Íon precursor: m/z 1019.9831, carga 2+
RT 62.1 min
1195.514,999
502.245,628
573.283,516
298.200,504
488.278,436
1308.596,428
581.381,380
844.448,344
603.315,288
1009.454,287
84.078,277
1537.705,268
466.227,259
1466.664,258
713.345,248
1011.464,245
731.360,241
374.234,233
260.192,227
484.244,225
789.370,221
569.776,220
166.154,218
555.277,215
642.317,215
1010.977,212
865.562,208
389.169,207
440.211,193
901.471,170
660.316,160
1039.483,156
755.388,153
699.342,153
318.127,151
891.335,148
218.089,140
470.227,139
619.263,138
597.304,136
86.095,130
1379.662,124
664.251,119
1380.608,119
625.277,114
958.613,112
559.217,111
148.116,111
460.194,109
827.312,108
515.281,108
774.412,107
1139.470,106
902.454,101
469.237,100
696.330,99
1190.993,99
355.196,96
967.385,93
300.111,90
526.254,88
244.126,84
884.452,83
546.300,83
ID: TTDALASAIGEGYGEDGGNIK
Chance of being right: 0.99
Mods: none; Molecular formula: C85H135N23O35; Theoretical neutral mass: 2037.9491 Da; Precursor error: +1.3 ppm; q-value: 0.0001; Protein match: ABC transporter substrate-binding protein (HFX_1687, I3R583); Position in protein: 269-289; Organism: Haloferax mediterranei; Residues the ladder does not order: T1-D3, G12-Y13, G14-E15, I20-K21
Fragment annotation:
260.192: y2
374.234: y3
488.278: y5
603.315: y6
789.370: y8
1009.454: y10
1195.514: y12
1308.596: y13
1379.662: y14
1466.664: y15
1537.705: y16
318.127: b3
389.169: b4
502.245: b5
573.283: b6
660.316: b7
731.360: b8
844.448: b9
901.471: b10
484.244: b5-H2O
555.277: b6-H2O
642.317: b7-H2O
713.345: b8-H2O
1010.977: prec-H2O 2+
1011.464: prec-NH3 2+
86.095: Imm-L/I

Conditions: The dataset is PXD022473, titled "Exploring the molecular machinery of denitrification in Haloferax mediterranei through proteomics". In terms of species, the sample is from Haloferax mediterranei ATCC 33500. The study characterises the membrane proteome of the haloarchaeon Haloferax mediterranei grown anaerobically with nitrate (denitrifying conditions). Membranes were solubilised with Triton X-100 into micelles, which were enriched for denitrification enzymes by two anion-exchange chromatography steps, and the crude extract and eluates were analysed by LC-MS/MS. Sample conditions: strain: R-4 (ATCC 33500); material: membrane fraction (detergent micelles); genotype: wild type; treatment: anaerobic with 50 mM nitrate (denitrifying); time: 6 days anaerobic incubation; medium: 20% salt water with 0.5% yeast extract; extract: Triton X-100 solubilised membrane proteins; method: reversed-phase peptide LC, positive ESI QTOF, Auto MS/MS. enzyme=trypsin. Fragmented by CID.